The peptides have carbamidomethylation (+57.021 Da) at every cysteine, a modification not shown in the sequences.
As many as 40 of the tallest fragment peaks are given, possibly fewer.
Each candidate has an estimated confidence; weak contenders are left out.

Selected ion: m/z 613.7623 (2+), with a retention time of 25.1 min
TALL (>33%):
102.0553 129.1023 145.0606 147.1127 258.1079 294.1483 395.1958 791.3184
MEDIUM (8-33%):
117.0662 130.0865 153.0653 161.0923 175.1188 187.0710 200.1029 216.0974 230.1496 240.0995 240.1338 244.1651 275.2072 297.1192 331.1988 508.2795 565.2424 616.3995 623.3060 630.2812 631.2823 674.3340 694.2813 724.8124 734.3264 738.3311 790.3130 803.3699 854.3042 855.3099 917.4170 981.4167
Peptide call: SGTNEDDLTM[Oxidation]K
Certainty: 0.99
Monoisotopic mass: 1225.5132 Da | Matched intensity: 50% | Backbone bonds with an ion: 8 of 10 | From protein: DNA-directed RNA polymerase III subunit RPC1 (POLR3A, O14802) | Residues: 272-282 | Protein's organism: Homo sapiens | Stretches of unproven order: S1-G2, N4-E5
Assigned peaks: 102.0553 E immonium, 117.0662 a2, 129.1023 y1-H2O, 130.0865 y1-NH3, 145.0606 b2, 147.1127 y1, 230.1496 y2-CH4SO, 294.1483 y2, 331.1988 y3-CH4SO, 395.1958 y3, 508.2795 y4, 623.3060 y5, 674.3340 y6-CH4SO, 738.3311 y6, 917.4170 y8-CH4SO, 981.4167 y8

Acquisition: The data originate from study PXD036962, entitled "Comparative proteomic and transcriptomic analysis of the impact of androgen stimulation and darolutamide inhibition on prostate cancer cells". The sample was obtained from Homo sapiens. Sample conditions: strain: VCaP; material: prostate cancer cell line. Digest: trypsin. Instrument and fragmentation method: Q Exactive Plus, HCD.